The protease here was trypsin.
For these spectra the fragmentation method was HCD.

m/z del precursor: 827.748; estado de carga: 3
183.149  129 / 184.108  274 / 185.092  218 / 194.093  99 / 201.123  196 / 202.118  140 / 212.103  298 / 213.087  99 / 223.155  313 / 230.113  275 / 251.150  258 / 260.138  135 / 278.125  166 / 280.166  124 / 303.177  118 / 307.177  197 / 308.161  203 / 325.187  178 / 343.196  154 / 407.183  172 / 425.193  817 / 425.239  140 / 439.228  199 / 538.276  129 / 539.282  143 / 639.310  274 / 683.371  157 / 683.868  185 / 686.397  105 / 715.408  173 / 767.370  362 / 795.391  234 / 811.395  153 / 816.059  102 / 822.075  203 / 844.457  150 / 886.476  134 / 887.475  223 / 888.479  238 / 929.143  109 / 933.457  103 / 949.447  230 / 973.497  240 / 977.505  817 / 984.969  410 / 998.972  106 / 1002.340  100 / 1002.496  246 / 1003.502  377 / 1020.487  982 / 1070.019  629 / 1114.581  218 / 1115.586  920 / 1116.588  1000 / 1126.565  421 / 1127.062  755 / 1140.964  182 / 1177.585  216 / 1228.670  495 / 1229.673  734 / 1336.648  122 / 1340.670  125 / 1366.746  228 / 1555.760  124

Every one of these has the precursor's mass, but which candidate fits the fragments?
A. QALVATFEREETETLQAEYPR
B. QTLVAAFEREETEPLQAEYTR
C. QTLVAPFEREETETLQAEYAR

QTLVAAFEREETEPLQAEYTR, choice B. Matched fragment ions of the b and y series: 4 for A, 13 for B and 7 for C.

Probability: 99%
Matched peaks:
- y3+, 439.23
- y5+, 639.31
- y6+, 767.37
- y8+, 977.51
- y11+, 1336.65
- y13++, 811.40
- y15++, 949.45
- y16++, 984.97
- y17++, 1020.49
- y18++, 1070.02
- y19++, 1126.57
- b2+, 230.11
- b3+, 343.20
- b2-H2O+, 212.10
- b2-NH3+, 213.09
- b3-H2O+, 325.19
- b4-NH3+, 425.24
- a2+, 202.12
- precursor-NH3+++, 822.08
- internal-PLQAE, 539.28
- y19++ isotope, 1127.06